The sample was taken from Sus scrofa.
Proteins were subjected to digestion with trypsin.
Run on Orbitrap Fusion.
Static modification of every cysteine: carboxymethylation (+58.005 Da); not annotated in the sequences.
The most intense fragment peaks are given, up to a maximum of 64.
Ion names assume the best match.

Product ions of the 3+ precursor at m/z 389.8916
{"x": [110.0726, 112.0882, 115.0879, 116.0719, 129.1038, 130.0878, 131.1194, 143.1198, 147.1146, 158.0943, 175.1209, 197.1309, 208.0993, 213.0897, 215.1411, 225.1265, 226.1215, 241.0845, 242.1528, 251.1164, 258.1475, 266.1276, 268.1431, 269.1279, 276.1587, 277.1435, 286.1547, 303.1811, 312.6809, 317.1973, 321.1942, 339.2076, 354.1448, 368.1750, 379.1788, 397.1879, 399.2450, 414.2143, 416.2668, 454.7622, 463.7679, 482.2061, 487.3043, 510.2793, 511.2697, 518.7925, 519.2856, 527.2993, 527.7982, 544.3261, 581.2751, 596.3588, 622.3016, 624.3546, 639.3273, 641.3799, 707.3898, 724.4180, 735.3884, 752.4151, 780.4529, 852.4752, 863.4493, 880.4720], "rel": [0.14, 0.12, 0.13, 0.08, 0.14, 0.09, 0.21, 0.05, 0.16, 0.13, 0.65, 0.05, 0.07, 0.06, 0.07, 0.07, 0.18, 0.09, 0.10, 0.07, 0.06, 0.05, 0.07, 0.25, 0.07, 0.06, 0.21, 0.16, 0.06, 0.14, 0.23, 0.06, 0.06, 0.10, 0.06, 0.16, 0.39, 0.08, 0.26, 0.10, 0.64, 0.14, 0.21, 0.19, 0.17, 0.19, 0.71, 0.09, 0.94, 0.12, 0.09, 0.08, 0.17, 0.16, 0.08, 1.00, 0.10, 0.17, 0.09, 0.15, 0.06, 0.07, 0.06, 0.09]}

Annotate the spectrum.
175.1209 = y1+ +R; 303.1811 = y2+ +Q; 416.2668 = y3+ +I; 544.3261 = y4+ +Q; 641.3799 = y5+ +P; 321.1942 = y5++; 399.2450 = y6++ +R; 463.7679 = y7++ +E; 527.7982 = y8++ +Q; 242.1528 = b2+ +LQ; 527.2993 = b4+ +ER; 624.3546 = b5+ +P; 312.6809 = b5++; 752.4151 = b6+ +Q; 158.0943 = y1-NH3+; 286.1547 = y2-NH3+; 780.4529 = y6-NH3+; 454.7622 = y7-H2O++; 518.7925 = y8-H2O++; 519.2856 = y8-NH3++; 225.1265 = b2-NH3+; 735.3884 = b6-NH3+; 596.3588 = a5+; 724.4180 = a6+; 226.1215 = int(PQ); 339.2076 = int(PQI); 414.2143 = int(QER); 511.2697 = int(QERP); 112.0882 = R-NH3 immonium

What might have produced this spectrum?
LQERPQIQR, probability 0.99
Looks chimeric with: SEHQVVAVAAR, 3+, precursor 389.55. Ions: 317.1973 = y3+; 354.1448 = b3+; 482.2061 = b4+; 487.3043 = y5+; 581.2751 = b5+